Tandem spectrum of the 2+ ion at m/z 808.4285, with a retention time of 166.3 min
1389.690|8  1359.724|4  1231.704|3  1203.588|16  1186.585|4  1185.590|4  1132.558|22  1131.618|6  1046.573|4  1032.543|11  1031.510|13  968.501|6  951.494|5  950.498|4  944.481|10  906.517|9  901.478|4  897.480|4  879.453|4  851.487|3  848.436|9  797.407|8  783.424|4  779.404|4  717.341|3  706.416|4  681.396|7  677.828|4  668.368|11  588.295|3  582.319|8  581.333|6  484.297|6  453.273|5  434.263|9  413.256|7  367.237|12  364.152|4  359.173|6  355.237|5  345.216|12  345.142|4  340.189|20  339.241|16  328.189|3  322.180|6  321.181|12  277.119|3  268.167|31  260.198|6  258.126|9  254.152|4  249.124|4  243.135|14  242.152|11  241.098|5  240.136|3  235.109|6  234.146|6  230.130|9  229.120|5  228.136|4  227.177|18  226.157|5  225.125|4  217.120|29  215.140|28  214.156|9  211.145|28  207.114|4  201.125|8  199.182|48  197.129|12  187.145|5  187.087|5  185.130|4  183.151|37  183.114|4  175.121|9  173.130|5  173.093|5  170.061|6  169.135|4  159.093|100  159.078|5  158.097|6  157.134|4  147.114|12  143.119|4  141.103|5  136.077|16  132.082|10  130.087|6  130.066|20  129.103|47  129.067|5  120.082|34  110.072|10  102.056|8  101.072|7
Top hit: LIWATSFESFLSSK
Confidence: high
Molecular formula: C77H114N16O22; Monoisotopic mass: 1614.8294 Da; Mass error: +8.1 ppm; Matched intensity: 44%; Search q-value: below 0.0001; Observed mass: 1614.842 Da
Interpreted peaks: 159.093 -> imm(W); 199.182 -> a2; 129.103 -> y1-H2O; 120.082 -> imm(F); 217.120 -> y2-NH3; 1132.558 -> y10; 227.177 -> b2; 1203.588 -> y11; 1031.510 -> y9; 147.114 -> y1; 321.181 -> y3; 668.368 -> y6; 944.481 -> y8; 434.263 -> y4; 1389.690 -> y12; 102.056 -> imm(E); 797.407 -> y7; 413.256 -> b3; 581.333 -> y5; 234.146 -> y2; 130.087 -> y1-NH3; 359.173 -> int WAT; 484.297 -> b4; 364.152 -> int SFE; 1186.585 -> y11-NH3; 1185.590 -> y11-H2O; 779.404 -> y7-H2O

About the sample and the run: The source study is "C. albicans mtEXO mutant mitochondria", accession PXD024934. The sample was prepared from Candida albicans. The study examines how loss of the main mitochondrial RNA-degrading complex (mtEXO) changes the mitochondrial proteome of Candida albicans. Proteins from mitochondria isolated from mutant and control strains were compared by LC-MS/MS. Conditions of this sample: material: isolated mitochondria; extract: FASP trypsin digest. Proteins were subjected to digestion with trypsin. Instrument: LTQ Orbitrap Elite (fragmentation by HCD).